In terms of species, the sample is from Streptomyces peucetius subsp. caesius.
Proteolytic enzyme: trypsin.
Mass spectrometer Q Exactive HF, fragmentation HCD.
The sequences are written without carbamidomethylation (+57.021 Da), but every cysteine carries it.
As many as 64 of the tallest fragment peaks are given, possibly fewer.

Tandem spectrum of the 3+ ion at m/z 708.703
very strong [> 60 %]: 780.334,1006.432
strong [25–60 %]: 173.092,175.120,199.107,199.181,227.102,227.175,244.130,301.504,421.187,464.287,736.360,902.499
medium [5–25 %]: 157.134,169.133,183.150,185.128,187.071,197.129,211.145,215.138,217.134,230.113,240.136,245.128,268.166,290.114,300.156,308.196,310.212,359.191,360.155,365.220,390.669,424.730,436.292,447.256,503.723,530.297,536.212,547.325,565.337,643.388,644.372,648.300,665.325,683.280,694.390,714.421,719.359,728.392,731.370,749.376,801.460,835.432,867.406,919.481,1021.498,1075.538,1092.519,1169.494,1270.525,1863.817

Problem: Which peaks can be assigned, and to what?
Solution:
173.092 b2
230.113 int. TGA
244.130 b3
300.156 int. LAD
359.191 y3-NH3
447.256 y4
648.300 y5-NH3
665.325 y5
731.370 b8-H2O
736.360 y6
749.376 b8
835.432 y7
919.481 b10
1021.498 y9
1092.519 y10

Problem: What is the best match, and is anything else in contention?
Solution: TAAITGAYVALADAVAW(+31.99)AQTK, 0.90

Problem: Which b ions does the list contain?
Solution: b2, b3, b8 and b10.